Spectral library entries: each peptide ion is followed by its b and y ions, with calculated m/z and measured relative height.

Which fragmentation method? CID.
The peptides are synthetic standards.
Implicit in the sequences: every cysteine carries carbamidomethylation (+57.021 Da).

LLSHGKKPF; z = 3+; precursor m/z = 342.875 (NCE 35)
166.086 (1) "y1";
226.137 (1) "b4(2+)";
227.175 (7) "b2";
254.648 (1) "b5(2+)";
260.168 (1) "y4(2+)";
263.139 (1) "y2";
288.679 (1) "y5(2+)";
314.207 (1) "b3";
357.208 (3) "y6(2+)";
400.724 (100) "y7(2+)";
431.269 (1) "b8(2+)";
451.266 (1) "b4";
457.266 (46) "y8(2+)";
519.329 (1) "y4";
576.350 (1) "y5";
636.383 (1) "b6";
713.409 (1) "y6";
764.478 (1) "b7"

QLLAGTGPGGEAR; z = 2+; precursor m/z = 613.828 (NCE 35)
175.119 (1) "y1";
242.150 (13) "b2";
246.156 (11) "y2";
293.651 (1) "y6(2+)";
322.162 (1) "y7(2+)";
355.234 (32) "b3";
372.685 (1) "y8(2+)";
375.199 (2) "y3";
401.196 (3) "y9(2+)";
426.271 (16) "b4";
432.220 (6) "y4";
436.715 (13) "y10(2+)";
483.293 (4) "b5";
489.242 (2) "y5";
493.257 (13) "y11(2+)";
584.340 (11) "b6";
586.294 (46) "y6";
641.362 (6) "b7";
643.316 (76) "y7";
744.363 (25) "y8";
795.436 (1) "b9";
801.385 (100) "y9";
852.457 (1) "b10";
872.422 (69) "y10";
981.500 (6) "b11";
985.506 (43) "y11";
1052.537 (4) "b12";
1098.590 (1) "y12"

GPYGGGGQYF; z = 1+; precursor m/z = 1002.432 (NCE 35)
318.145 (2) "b3";
329.150 (2) "y2";
375.166 (3) "b4";
432.188 (4) "b5";
457.208 (3) "y3";
489.209 (13) "b6";
514.230 (1) "y4";
546.231 (9) "b7";
571.251 (2) "y5";
628.273 (11) "y6";
674.289 (37) "b8";
685.294 (40) "y7";
837.353 (100) "b9";
848.357 (22) "y8";
945.410 (7) "y9"

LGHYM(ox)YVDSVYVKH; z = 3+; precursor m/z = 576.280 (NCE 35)
171.113 (1) "b2";
192.124 (1) "y3(2+)";
236.121 (1) "b4(2+)";
273.655 (8) "y4(2+)";
284.172 (6) "y2";
308.172 (6) "b3";
309.639 (2) "b5(2+)";
323.190 (5) "y5(2+)";
366.706 (19) "y6(2+)";
383.240 (9) "y3";
391.171 (11) "b6(2+)";
424.219 (14) "y7(2+)";
440.705 (8) "b7(2+)";
471.235 (5) "b4";
473.753 (5) "y8(2+)";
498.218 (33) "b8(2+)";
541.734 (12) "b9(2+)";
546.303 (69) "y4";
555.285 (100) "y9(2+)";
591.268 (4) "b10(2+)";
618.270 (5) "b5";
628.803 (3) "y10(2+)";
645.372 (11) "y5";
672.800 (9) "b11(2+)";
710.334 (23) "y11(2+)";
722.334 (5) "b12(2+)";
732.404 (18) "y6";
778.864 (8) "y12(2+)";
781.334 (18) "b6";
786.382 (29) "b13(2+)";
807.375 (8) "y13(2+)";
847.431 (37) "y7";
880.402 (10) "b7";
946.499 (2) "y8";
995.429 (13) "b8";
1082.461 (7) "b9";
1109.563 (1) "y9";
1181.530 (5) "b10";
1256.598 (1) "y10";
1344.593 (2) "b11";
1443.661 (3) "b12"

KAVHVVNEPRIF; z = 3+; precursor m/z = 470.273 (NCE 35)
166.086 (5) "y1";
200.139 (1) "b2";
218.637 (2) "b4(2+)";
266.666 (8) "y4(2+)";
268.171 (15) "b5(2+)";
279.170 (1) "y2";
299.208 (2) "b3";
317.705 (45) "b6(2+)";
331.187 (1) "y5(2+)";
374.727 (14) "b7(2+)";
388.208 (6) "y6(2+)";
435.271 (4) "y3";
436.267 (36) "b4";
437.743 (18) "y7(2+)";
439.248 (58) "b8(2+)";
487.277 (4) "y8(2+)";
487.775 (4) "b9(2+)";
532.324 (100) "y4";
535.335 (35) "b5";
555.806 (9) "y9(2+)";
565.825 (4) "b10(2+)";
605.341 (10) "y10(2+)";
622.367 (11) "b11(2+)";
634.404 (7) "b6";
640.859 (52) "y11(2+)";
661.367 (20) "y5";
748.446 (1) "b7";
775.410 (100) "y6";
874.478 (16) "y7";
877.489 (2) "b8";
973.547 (2) "y8";
974.542 (1) "b9";
1130.643 (1) "b10"

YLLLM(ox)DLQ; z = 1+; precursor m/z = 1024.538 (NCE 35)
375.187 (1) "y3";
390.239 (2) "b3";
503.323 (4) "b4";
522.223 (9) "y4";
635.307 (11) "y5";
650.358 (17) "b5";
748.391 (9) "y6";
765.385 (41) "b6";
861.475 (2) "y7";
878.469 (100) "b7"

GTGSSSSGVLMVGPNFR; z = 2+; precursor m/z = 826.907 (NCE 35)
303.130 (1) "b4";
322.187 (1) "y2";
390.162 (1) "b5";
436.230 (1) "y3";
467.252 (1) "y8(2+)";
477.194 (1) "b6";
533.283 (19) "y4";
545.297 (1) "y10(2+)";
564.226 (1) "b7";
590.305 (100) "y5";
621.247 (1) "b8";
632.329 (2) "y12(2+)";
675.845 (2) "y13(2+)";
689.373 (36) "y6";
719.361 (1) "y14(2+)";
720.316 (5) "b9";
747.872 (3) "y15(2+)";
798.396 (3) "y16(2+)";
820.413 (20) "y7";
833.400 (1) "b10";
933.497 (37) "y8";
964.440 (9) "b11";
1032.566 (5) "y9";
1063.509 (28) "b12";
1089.587 (13) "y10";
1120.530 (6) "b13";
1176.619 (8) "y11";
1217.583 (1) "b14";
1263.651 (5) "y12";
1331.626 (1) "b15";
1350.683 (2) "y13";
1437.715 (1) "y14";
1478.694 (2) "b16";
1494.737 (1) "y15"

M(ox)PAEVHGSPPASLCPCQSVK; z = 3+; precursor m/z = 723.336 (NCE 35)
245.095 (2) "b2";
246.181 (1) "y2";
311.155 (1) "y5(2+)";
316.133 (1) "b3";
333.213 (3) "y3";
341.155 (1) "b6(2+)";
359.681 (7) "y6(2+)";
413.182 (5) "b8(2+)";
439.697 (15) "y7(2+)";
445.175 (3) "b4";
461.708 (7) "b9(2+)";
496.239 (4) "y8(2+)";
510.234 (5) "b10(2+)";
539.755 (5) "y9(2+)";
544.244 (4) "b5";
545.753 (16) "b11(2+)";
575.273 (2) "y10(2+)";
589.269 (19) "b12(2+)";
621.302 (5) "y5";
623.800 (7) "y11(2+)";
645.811 (29) "b13(2+)";
672.326 (100) "y12(2+)";
681.302 (6) "b6";
715.842 (4) "y13(2+)";
718.355 (21) "y6";
738.324 (1) "b7";
744.353 (3) "y14(2+)";
774.353 (1) "b15(2+)";
812.882 (2) "y15(2+)";
825.356 (53) "b8";
854.368 (2) "b16(2+)";
862.416 (5) "y16(2+)";
878.386 (54) "y7";
918.397 (5) "b17(2+)";
922.409 (3) "b9";
962.456 (8) "y18(2+)";
991.470 (12) "y8";
1011.448 (14) "b19(2+)";
1019.461 (1) "b10";
1078.502 (9) "y9";
1090.499 (8) "b11";
1149.539 (5) "y10";
1177.531 (4) "b12";
1246.592 (7) "y11";
1290.615 (8) "b13";
1343.645 (1) "y12";
1450.645 (4) "b14";
1487.698 (1) "y14"

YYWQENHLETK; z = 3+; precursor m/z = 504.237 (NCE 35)
147.113 (1) "y1";
189.105 (1) "y3(2+)";
248.160 (4) "y2";
314.177 (1) "y5(2+)";
327.134 (8) "b2";
371.198 (2) "y6(2+)";
377.203 (1) "y3";
435.719 (1) "y7(2+)";
511.212 (1) "b7(2+)";
513.213 (1) "b3";
567.754 (1) "b8(2+)";
592.788 (100) "y9(2+)";
627.346 (1) "y5";
632.275 (6) "b9(2+)";
641.272 (1) "b4";
674.320 (14) "y10(2+)";
682.799 (1) "b10(2+)";
741.389 (1) "y6";
770.314 (1) "b5";
870.432 (1) "y7";
884.357 (1) "b6";
998.490 (1) "y8";
1021.416 (1) "b7";
1134.500 (1) "b8"

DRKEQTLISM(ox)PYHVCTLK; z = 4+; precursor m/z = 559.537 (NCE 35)
177.096 (1) "b4(3+)";
181.126 (1) "y3(2+)";
253.139 (1) "y6(3+)";
253.465 (1) "b6(3+)";
260.197 (3) "y2";
261.141 (3) "y4(2+)";
265.140 (2) "b4(2+)";
272.135 (6) "b2";
291.159 (1) "b7(3+)";
329.169 (5) "b5(2+)";
357.865 (4) "b9(3+)";
361.245 (5) "y3";
379.205 (20) "y6(2+)";
379.693 (20) "b6(2+)";
400.230 (6) "b3";
436.235 (18) "b7(2+)";
439.227 (5) "b11(3+)";
492.777 (17) "b8(2+)";
493.256 (17) "y12(3+)";
509.263 (19) "y8(2+)";
521.275 (43) "y4";
529.273 (13) "b4";
536.293 (13) "b9(2+)";
539.268 (86) "b13(3+)";
569.625 (5) "y14(3+)";
572.291 (8) "b14(3+)";
582.781 (17) "y9(2+)";
609.811 (18) "b10(2+)";
612.639 (9) "y15(3+)";
620.344 (30) "y5";
625.634 (10) "b15(3+)";
626.297 (78) "y10(2+)";
655.338 (11) "y16(3+)";
657.331 (20) "b5";
658.337 (15) "b11(2+)";
659.317 (25) "b16(3+)";
682.839 (100) "y11(2+)";
697.012 (14) "b17(3+)";
707.371 (18) "y17(3+)";
739.381 (37) "y12(2+)";
739.869 (37) "b12(2+)";
757.403 (37) "y6";
758.379 (24) "b6";
789.905 (20) "y13(2+)";
808.398 (4) "b13(2+)";
857.933 (3) "b14(2+)";
871.463 (6) "b7";
918.455 (1) "y15(2+)";
920.466 (3) "y7";
937.948 (1) "b15(2+)";
984.547 (2) "b8";
988.472 (7) "b16(2+)";
1017.519 (22) "y8";
1060.553 (1) "y17(2+)";
1071.579 (1) "b9";
1164.554 (1) "y9";
1218.615 (1) "b10";
1251.586 (1) "y10";
1315.667 (1) "b11";
1364.670 (1) "y11"

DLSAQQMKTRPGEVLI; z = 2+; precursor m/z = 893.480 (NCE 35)
316.150 (3) "b3";
344.254 (1) "y3";
387.187 (2) "b4";
473.297 (1) "y4";
502.247 (1) "b9(2+)";
515.246 (5) "b5";
530.318 (2) "y5";
572.331 (2) "y10(2+)";
580.298 (3) "b10(2+)";
627.371 (44) "y6";
636.361 (2) "y11(2+)";
643.305 (12) "b6";
657.335 (6) "b12(2+)";
700.390 (7) "y12(2+)";
721.856 (18) "b13(2+)";
735.909 (21) "y13(2+)";
771.391 (30) "b14(2+)";
774.345 (16) "b7";
779.424 (46) "y14(2+)";
783.472 (38) "y7";
827.933 (36) "b15(2+)";
835.967 (100) "y15(2+)";
884.520 (97) "y8";
902.440 (2) "b8";
1003.488 (19) "b9";
1012.615 (55) "y9";
1143.655 (44) "y10";
1159.589 (69) "b10";
1256.642 (1) "b11";
1271.714 (25) "y11";
1313.663 (2) "b12";
1399.773 (8) "y12";
1442.706 (2) "b13";
1470.810 (3) "y13";
1541.774 (2) "b14";
1557.842 (1) "y14";
1654.858 (1) "b15"